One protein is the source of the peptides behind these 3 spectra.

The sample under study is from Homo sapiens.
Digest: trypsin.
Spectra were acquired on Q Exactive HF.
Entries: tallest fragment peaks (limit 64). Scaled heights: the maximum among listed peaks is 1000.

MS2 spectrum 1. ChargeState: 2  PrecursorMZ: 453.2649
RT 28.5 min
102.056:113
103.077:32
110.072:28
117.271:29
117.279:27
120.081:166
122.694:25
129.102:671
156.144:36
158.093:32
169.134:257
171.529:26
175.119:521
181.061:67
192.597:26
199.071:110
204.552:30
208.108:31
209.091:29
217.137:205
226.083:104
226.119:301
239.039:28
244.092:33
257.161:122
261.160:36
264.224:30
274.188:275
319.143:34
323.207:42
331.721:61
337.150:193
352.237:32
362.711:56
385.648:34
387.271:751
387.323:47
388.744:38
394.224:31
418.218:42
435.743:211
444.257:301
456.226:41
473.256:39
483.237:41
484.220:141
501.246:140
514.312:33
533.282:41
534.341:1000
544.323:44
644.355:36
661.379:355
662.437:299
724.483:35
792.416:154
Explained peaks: 175.119 = y1, 274.188 = y2, 387.271 = y3, 534.341 = y4, 662.437 = y5, 331.721 = y5^2, 388.744 = y6^2, 244.092 = b2, 158.093 = y1-NH3, 257.161 = y2-NH3, 323.207 = y5-NH3^2, 226.083 = b2-H2O, 501.246 = b4-H2O, 102.056 = a1, 444.257 = precursor-H2O^2, 261.160 = int. FI, 120.081 = immonium F
Leading candidate: ENKFIVR (confident)

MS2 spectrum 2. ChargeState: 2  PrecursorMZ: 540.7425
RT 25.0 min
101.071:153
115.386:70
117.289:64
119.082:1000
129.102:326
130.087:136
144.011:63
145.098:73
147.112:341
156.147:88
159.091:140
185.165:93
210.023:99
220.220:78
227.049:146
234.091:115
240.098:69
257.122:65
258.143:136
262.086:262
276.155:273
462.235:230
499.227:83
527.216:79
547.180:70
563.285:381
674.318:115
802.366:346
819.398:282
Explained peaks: 147.112 = y1, 276.155 = y2, 462.235 = y3, 563.285 = y4, 819.398 = y6, 262.086 = b2, 129.102 = y1-H2O, 130.087 = y1-NH3, 258.143 = y2-H2O, 674.318 = y5-NH3, 802.366 = y6-NH3, 234.091 = a2, 257.122 = int. QQ, 101.071 = immonium Q, 159.091 = immonium W
Leading candidate: TC(+57.02)QQTWEK (confident)

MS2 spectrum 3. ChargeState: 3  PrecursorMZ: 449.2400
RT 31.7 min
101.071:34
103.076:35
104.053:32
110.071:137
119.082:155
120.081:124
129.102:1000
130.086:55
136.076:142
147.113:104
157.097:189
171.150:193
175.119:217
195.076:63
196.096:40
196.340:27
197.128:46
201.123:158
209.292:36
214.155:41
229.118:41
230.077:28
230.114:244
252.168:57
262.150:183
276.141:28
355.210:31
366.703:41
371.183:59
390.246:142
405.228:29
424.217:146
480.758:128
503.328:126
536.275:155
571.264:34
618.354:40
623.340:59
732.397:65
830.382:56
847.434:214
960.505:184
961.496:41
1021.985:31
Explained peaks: 175.119 = y1, 262.150 = y2, 390.246 = y3, 503.328 = y4, 252.168 = y4^2, 618.354 = y5, 732.397 = y6, 366.703 = y6^2, 847.434 = y7, 424.217 = y7^2, 960.505 = y8, 480.758 = y8^2, 157.097 = b2, 536.275 = y9-NH3^2, 129.102 = a2, 201.123 = int. VT, 229.118 = int. ID, 230.077 = int. DN, 230.114 = int. TQ, 101.071 = immonium Q
Leading candidate: GVTQIDNDLKSR (confident)

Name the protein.
V-type proton ATPase subunit C 1 (ATP6V1C1, P21283).

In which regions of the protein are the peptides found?
TCQQTWEK (14-21), GVTQIDNDLKSR (128-139), ENKFIVR (243-249).

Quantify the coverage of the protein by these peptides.
A total of 27 of 382 residues (7%).